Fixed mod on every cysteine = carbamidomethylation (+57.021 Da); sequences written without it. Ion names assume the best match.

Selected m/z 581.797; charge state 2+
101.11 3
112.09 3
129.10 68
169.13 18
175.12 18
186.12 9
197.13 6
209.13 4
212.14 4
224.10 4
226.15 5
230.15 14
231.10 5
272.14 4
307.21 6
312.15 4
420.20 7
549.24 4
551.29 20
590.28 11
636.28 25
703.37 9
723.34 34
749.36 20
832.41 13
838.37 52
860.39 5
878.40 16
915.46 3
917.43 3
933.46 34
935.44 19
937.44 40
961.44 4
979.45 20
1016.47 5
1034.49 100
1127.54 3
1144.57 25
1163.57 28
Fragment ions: 101.11 [a1] | 112.09 [Imm-R-NH3] | 169.13 [PV-CO internal] | 175.12 [y1] | 197.13 [PV internal] | 209.13 [b2-NH3] | 226.15 [b2] | 307.21 [b3-H2O] | 312.15 [PVD internal] | 551.29 [y4] | 723.34 [y6] | 838.37 [y7] | 937.44 [y8] | 1034.49 [y9]
Peptide call: KPVDGDNYVR - high, 99%
Mods: none | Chemical formula: C50H79N15O17 | Monoisotopic mass: 1161.5778 Da | Matched intensity: 46% | Bond coverage: 6 of 9 | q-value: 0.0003 | Neutral mass: 1161.579 Da | Order not shown by the fragments: G5-D6, N7-V9

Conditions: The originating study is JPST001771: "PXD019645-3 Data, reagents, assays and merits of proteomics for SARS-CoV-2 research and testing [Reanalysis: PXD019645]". Cleavage enzyme: trypsin. Tandem mass spectra were obtained on Orbitrap Fusion Lumos.